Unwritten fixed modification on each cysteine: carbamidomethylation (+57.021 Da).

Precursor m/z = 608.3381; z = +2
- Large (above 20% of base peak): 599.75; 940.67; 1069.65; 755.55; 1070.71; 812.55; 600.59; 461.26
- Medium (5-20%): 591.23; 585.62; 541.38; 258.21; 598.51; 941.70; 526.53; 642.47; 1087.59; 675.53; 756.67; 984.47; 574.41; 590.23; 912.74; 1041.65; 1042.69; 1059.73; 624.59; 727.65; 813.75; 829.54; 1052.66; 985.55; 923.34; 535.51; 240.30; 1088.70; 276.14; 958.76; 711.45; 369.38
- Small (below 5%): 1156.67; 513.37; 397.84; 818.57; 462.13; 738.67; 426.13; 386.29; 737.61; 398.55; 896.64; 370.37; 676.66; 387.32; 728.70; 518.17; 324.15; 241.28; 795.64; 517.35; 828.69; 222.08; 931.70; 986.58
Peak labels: [(276.14, "y2"), (461.26, "y4"), (574.41, "y5"), (675.53, "y6"), (818.57, "y7"), (931.70, "y8"), (1059.73, "y9"), (541.38, "b4"), (642.47, "b5"), (755.55, "b6"), (812.55, "b7"), (940.67, "b8"), (1069.65, "b9"), (258.21, "y2-H2O"), (386.29, "y3-H2O"), (737.61, "b6-H2O"), (795.64, "b7-NH3"), (1052.66, "b9-NH3"), (513.37, "a4"), (1041.65, "y9-H2O or a9"), (599.75, "prec-H2O^2+"), (462.13, "y4 13C"), (676.66, "y6 13C"), (756.67, "b6 13C"), (941.70, "b8 13C"), (1070.71, "b9 13C")]
Top hit: RQLE(+14.02)TLGQEK - highly likely
PTMs: methylation on E4
Elemental formula: C51H90N16O18
Calculated monoisotopic mass: 1214.6619 Da
Backbone bonds with an ion: 9 of 9
Source protein: Keratin, type II cytoskeletal 8 (KRT8, P05787)
Species: Homo sapiens
Neutral mass: 1214.662 Da

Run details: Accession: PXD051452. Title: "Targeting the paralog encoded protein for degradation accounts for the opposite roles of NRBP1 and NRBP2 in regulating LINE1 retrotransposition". The specimen is from Homo sapiens. Peptides were generated by digestion with trypsin. Fragment tolerance: 0.5 m/z.